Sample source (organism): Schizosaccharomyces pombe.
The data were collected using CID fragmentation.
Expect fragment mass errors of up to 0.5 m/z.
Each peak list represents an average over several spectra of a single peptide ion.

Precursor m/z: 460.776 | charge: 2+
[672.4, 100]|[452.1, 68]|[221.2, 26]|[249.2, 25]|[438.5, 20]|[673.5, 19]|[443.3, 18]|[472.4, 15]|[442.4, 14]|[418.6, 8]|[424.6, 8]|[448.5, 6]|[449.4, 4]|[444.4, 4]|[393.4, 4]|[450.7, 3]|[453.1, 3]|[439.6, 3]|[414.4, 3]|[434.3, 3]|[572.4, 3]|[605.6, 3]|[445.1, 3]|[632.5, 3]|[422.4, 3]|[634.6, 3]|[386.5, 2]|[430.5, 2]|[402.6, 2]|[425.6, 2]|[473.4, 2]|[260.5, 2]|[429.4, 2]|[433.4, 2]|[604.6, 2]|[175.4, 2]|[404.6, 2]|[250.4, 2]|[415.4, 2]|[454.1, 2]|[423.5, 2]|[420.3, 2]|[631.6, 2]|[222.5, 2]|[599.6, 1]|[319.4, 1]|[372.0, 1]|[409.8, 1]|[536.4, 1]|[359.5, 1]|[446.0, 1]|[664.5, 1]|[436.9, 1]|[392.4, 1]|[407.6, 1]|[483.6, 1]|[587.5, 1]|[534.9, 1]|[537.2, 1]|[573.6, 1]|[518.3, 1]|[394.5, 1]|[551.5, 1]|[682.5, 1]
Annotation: [(221.2, "a2"), (249.2, "b2"), (452.1, "precursor-H2O²⁺"), (472.4, "y4"), (473.4, "y4 M+1"), (672.4, "y6"), (673.5, "y6 M+1")]
Leading candidate: TFAEIVLK - 0.85
Modifications: none | Elemental formula: C44H73N9O12 | Share of listed intensity explained: 59% | Bond coverage: 2 of 7 | From protein: UPF0656 protein C926.02 (SPAC926.02, Q9UUG6) | Residues: 405-412 | Residues the ladder does not order: T1-F2, A3-E4, I5-K8